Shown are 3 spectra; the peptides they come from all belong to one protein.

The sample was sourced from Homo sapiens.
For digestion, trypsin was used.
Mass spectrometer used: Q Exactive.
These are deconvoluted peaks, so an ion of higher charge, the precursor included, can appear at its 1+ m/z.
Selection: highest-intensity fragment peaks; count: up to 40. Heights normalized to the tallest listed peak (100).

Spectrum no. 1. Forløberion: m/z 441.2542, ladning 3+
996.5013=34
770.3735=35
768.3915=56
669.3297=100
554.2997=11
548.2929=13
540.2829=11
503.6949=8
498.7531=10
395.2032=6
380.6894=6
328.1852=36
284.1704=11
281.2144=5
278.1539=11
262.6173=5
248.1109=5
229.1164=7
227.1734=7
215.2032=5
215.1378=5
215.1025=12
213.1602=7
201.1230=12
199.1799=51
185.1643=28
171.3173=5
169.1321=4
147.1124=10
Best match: IIVDLVEQQHK
Confidence: firm
Fragment annotation: y1 (147.1124); a2 (199.1799); int DL-CO (201.1230); int VD (215.1025); b2 (227.1734); int DL (229.1164); y2 (284.1704); int IVD (328.1852); y3-NH3 (395.2032); y8++ (498.7531); y4 (540.2829); y9++ (548.2929); y5 (669.3297); y6 (768.3915); y8 (996.5013)

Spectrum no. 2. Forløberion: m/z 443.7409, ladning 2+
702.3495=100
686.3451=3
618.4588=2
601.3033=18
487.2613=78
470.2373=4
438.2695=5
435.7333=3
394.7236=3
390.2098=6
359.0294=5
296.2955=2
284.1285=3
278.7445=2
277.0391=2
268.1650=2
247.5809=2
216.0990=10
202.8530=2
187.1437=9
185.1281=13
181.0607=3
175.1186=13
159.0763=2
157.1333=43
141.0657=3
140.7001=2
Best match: AITNPSQR
Confidence: firm
Fragment annotation: a2 (157.1333); y1 (175.1186); b2 (185.1281); int TN (216.0990); b3-H2O (268.1650); y3 (390.2098); y4-NH3 (470.2373); y4 (487.2613); y5 (601.3033); y6 (702.3495)

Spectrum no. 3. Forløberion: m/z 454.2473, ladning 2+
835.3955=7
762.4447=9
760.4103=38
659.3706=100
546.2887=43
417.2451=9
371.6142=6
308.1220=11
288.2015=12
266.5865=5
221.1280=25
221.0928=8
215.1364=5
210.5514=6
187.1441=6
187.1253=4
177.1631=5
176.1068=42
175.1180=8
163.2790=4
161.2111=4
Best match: FTLEELR
Confidence: firm
Fragment annotation: y1 (175.1180); int TL-CO (187.1441); int TL (215.1364); a2 (221.1280); y2 (288.2015); y3 (417.2451); y4 (546.2887); y5 (659.3706); y6 (760.4103)

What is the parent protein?
Unconventional myosin-Id (MYO1D, O94832).

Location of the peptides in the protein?
AITNPSQR (121-128), IIVDLVEQQHK (440-450), FTLEELR (688-694).

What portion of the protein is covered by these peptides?
26 of 1006 residues; coverage 3%.